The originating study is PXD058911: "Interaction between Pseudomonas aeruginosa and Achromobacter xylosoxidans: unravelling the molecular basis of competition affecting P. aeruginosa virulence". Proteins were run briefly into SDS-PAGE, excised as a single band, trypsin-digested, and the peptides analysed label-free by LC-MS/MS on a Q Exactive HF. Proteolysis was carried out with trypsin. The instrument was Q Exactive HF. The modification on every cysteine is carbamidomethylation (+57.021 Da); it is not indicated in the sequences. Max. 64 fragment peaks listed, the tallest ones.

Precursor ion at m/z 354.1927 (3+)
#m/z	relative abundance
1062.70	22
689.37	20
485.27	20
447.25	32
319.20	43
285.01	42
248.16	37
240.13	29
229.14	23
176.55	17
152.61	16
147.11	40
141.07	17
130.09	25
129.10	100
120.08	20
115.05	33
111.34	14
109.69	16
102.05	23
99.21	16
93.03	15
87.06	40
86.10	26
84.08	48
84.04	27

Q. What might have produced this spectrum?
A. GGEKIEGAATK - confident

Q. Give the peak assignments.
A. Imm-E-H2O = 84.04, Imm-K-NH3 = 84.08, Imm-L/I = 86.10, a2 = 87.06, Imm-E = 102.05, b2 = 115.05, y1-H2O = 129.10, y1-NH3 = 130.09, y1 = 147.11, y2 = 248.16, y3 = 319.20, y5 = 447.25, b5 = 485.27, y7 = 689.37

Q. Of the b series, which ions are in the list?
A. b2 and b5.